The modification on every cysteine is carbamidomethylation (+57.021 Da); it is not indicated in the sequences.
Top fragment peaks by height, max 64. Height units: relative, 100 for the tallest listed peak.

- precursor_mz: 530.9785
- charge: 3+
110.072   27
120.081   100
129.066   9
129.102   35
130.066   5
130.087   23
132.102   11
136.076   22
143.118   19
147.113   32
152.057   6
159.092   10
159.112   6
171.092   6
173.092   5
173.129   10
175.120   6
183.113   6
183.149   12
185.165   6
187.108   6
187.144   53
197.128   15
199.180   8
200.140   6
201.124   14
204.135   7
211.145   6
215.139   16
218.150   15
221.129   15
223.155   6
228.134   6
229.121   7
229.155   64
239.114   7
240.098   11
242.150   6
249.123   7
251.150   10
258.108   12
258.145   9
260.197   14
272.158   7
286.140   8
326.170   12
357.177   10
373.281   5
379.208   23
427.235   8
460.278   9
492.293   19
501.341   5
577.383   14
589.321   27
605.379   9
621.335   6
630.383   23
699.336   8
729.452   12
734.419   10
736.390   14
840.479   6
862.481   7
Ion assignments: 110.07 immonium H; 129.10 y1-H2O; 130.09 y1-NH3; 147.11 y1; 187.14 y3++; 242.15 b2; 260.20 y2; 357.18 internal-EQV; 373.28 y3; 379.21 b3; 492.29 b4; 501.34 y4; 577.38 a5; 605.38 b5; 630.38 y5; 729.45 y6; 734.42 b6; 840.48 y7-NH3; 862.48 b7
Top hit: LQHLIEQVEQILK 0.99
Modifications: none | Formula: C72H123N19O21 | Calculated monoisotopic mass: 1589.9141 Da | Precursor error: -0.3 ppm | Matched intensity: 36% | Backbone bonds with an ion: 11 of 12 | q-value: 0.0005 | From protein: Transmembrane emp24 domain-containing protein 11 (Tmed11, Q9D2R4) | Residues: 148-160 | Species: Mus musculus | Order not fixed by the main ion series: L1-Q2

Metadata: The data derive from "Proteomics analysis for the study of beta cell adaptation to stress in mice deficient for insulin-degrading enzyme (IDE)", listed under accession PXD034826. Sample source (organism): Mus musculus. Sample conditions: strain: NOD; material: pancreatic islets. Enzyme used for proteolysis: trypsin. Run on timsTOF. Processing: isotope clusters collapsed and converted to charge 1; other peaks left as measured.